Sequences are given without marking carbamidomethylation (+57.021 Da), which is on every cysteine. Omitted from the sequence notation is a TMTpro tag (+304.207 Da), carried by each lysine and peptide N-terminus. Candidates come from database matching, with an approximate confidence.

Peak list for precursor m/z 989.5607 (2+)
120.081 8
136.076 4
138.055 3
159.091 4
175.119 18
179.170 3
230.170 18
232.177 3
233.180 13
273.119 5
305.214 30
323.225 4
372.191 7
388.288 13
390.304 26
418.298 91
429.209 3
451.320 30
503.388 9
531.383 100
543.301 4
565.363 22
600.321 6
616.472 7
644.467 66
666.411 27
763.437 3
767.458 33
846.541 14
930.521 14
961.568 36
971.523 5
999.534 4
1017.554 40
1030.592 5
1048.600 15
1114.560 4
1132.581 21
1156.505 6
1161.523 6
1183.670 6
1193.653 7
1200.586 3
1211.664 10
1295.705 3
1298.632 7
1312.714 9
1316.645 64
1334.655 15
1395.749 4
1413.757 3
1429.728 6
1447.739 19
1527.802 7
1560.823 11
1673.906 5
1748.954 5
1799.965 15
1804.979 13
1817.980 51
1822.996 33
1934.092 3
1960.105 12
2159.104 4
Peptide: LIIW[Oxidation]DSYTTNK
Posterior probability: 90%
Modified residues: oxidation on W4 | Elemental formula: C79[13C]14H146N16[15N]4O26 | Calculated monoisotopic mass: 1977.1068 Da
What each peak is:
Imm-Y: 136.076
Imm-W: 159.091
whole tag: 305.214
a1: 390.304
b1: 418.298
y1: 451.320
a2: 503.388
b2: 531.383
y2: 565.363
a3: 616.472
b3: 644.467
y3: 666.411
y4: 767.458
b4: 846.541
y5: 930.521
b5: 961.568
y6-H2O: 999.534
y6: 1017.554
b6-H2O: 1030.592
b6: 1048.600
y7-H2O: 1114.560
y7: 1132.581
a7: 1183.670
b7-H2O: 1193.653
b7: 1211.664
b8: 1312.714
y8-H2O: 1316.645
y8: 1334.655
b9-H2O: 1395.749
b9: 1413.757
y9-H2O: 1429.728
y9: 1447.739
b10: 1527.802
y10: 1560.823

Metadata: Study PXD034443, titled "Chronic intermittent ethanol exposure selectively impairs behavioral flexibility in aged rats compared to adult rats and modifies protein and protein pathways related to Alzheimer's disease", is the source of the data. The biological source of the sample is Rattus norvegicus. The sample: material: hippocampus; time: young adult (8 weeks old at start); tmt mix: ethanol gavage and water gavage rats; fraction: 17. Digestion was done with trypsin. The mass spectrometer was Q Exactive HF.